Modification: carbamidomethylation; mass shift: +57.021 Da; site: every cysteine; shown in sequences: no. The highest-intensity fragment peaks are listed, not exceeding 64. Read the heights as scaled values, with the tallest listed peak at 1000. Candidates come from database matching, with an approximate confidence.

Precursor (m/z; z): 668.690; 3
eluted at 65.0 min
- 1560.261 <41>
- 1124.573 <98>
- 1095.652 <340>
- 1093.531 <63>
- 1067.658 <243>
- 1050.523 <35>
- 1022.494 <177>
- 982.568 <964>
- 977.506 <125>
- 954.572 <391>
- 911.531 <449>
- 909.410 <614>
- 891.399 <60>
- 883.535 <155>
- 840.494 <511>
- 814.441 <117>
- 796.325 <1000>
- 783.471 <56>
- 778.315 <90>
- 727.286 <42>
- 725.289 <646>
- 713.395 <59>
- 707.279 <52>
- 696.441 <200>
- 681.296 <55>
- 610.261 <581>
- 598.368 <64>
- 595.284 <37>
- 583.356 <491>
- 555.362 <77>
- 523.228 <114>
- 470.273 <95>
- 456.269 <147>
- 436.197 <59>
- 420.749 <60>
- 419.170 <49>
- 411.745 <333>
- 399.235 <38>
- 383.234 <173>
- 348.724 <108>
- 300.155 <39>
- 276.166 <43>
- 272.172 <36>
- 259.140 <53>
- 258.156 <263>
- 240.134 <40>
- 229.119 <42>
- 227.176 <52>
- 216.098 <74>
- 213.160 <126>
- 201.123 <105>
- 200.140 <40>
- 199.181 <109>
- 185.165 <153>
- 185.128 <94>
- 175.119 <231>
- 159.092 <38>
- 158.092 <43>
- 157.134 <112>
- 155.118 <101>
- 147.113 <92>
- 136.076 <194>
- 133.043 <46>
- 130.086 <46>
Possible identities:
1. RLEAIISGAALLADSSCTR, 99%
Molecular formula: C83H146N26O29S
Species: Homo sapiens
Precursor neutral mass: 2003.048 Da
Residues whose order the peaks leave open: R1-E3
Fragment annotation: {"796.325": "y7", "982.568": "b10", "725.289": "y6", "909.410": "y8", "610.261": "y5", "840.494": "b8", "583.356": "b5", "911.531": "b9", "954.572": "a10", "1095.652": "b11", "411.745": "b8-H2O 2+", "258.156": "y2-H2O", "1067.658": "a11", "175.119": "y1", "696.441": "b6", "1022.494": "y9", "383.234": "b7-H2O 2+", "883.535": "a9", "456.269": "b9 2+", "523.228": "y4", "157.134": "int AI-CO", "199.181": "int II-CO", "348.724": "b6 2+", "201.123": "int IS", "470.273": "b4", "185.128": "int AI", "778.315": "y7-H2O", "555.362": "a5", "216.098": "int SGA", "1093.531": "y10", "891.399": "y8-H2O", "420.749": "b8 2+", "436.197": "y3", "783.471": "b7", "259.140": "y2-NH3", "707.279": "y6-H2O", "227.176": "int II", "419.170": "y3-NH3", "133.043": "immonium C(cam)", "276.166": "y2", "158.092": "y1-NH3", "300.155": "int LAD", "399.235": "b3"}

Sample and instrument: Source organism: Homo sapiens. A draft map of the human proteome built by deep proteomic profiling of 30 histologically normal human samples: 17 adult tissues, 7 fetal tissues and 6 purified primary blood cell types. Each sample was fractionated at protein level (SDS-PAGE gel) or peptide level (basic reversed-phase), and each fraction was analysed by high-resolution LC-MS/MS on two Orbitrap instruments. Conditions of this sample: clinical group: histologically normal; time: fetal; material: heart; extract: SDS-PAGE gel protein fractionation; method: gel fractionation, LTQ Orbitrap Velos; fraction: 10. Digested with trypsin. Fragmentation used: HCD.